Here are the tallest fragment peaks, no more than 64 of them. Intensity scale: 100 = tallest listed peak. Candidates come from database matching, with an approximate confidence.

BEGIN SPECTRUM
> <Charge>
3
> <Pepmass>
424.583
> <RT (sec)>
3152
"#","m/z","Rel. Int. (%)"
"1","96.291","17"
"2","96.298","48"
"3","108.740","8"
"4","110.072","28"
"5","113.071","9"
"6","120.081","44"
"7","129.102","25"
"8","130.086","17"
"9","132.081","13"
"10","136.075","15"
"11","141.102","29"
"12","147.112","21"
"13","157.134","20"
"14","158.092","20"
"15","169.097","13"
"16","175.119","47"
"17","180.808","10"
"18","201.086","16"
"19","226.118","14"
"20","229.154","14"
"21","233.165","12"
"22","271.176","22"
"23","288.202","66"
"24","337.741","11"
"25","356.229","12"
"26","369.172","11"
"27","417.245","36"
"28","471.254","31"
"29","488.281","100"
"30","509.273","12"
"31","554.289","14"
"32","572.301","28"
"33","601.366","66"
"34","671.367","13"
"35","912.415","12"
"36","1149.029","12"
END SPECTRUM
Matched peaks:
m/z 175.119: y1 +R
m/z 288.202: y2 +L
m/z 417.245: y3 +E
m/z 488.281: y4 +A
m/z 601.366: y5 +L
m/z 356.229: b3 +(cam)-KGI
m/z 471.254: b4 +D
m/z 572.301: b5 +T
m/z 671.367: b6 +V
m/z 158.092: y1-NH3
m/z 271.176: y2-NH3
m/z 226.118: b2-NH3
m/z 113.071: b2-H2O++
m/z 554.289: b5-H2O
m/z 201.086: internal AE
Top candidate: (cam)-KGIDTVLAELR (70%)

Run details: In terms of species, the sample is from Escherichia coli. Digestion was done with trypsin. The measurements used Q Exactive as the mass spectrometer and HCD for fragmentation.